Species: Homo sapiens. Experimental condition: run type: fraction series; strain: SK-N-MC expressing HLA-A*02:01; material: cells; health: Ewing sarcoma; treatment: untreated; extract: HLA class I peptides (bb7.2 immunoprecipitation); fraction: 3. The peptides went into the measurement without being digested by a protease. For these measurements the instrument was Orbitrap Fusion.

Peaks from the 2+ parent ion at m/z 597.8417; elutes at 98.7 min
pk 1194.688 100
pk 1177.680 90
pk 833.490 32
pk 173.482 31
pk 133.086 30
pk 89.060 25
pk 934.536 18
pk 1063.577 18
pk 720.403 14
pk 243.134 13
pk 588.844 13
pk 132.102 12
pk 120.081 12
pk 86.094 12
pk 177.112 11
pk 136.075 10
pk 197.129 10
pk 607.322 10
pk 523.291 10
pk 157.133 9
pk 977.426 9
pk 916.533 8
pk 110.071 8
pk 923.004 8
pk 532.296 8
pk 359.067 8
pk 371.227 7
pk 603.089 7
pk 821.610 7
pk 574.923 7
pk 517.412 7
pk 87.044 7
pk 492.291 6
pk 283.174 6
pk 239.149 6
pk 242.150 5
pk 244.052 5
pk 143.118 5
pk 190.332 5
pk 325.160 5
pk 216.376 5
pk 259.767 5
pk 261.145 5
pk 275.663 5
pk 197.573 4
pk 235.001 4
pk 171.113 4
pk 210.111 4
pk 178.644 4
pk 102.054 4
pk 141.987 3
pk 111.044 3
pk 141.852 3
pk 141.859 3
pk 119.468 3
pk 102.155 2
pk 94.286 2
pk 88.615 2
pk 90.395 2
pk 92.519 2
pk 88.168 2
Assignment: GLALHDILTEI
Probability correct: 99%
Modified residues: none; Monoisotopic mass: 1193.6656 Da; Precursor mass error: +2.7 ppm; Bond coverage: 8 of 10; Measured neutral mass: 1193.669 Da
Annotation: [(102.05, "E immonium"), (110.07, "H immonium"), (132.10, "y1+"), (143.12, "a2+"), (171.11, "b2+"), (242.15, "b3+"), (243.13, "y2-H2O+"), (261.15, "y2+"), (492.29, "b5+"), (523.29, "b10-H2O++"), (532.30, "b10++"), (607.32, "b6+"), (720.40, "b7+"), (833.49, "b8+"), (916.53, "b9-H2O+"), (934.54, "b9+"), (1063.58, "b10+")]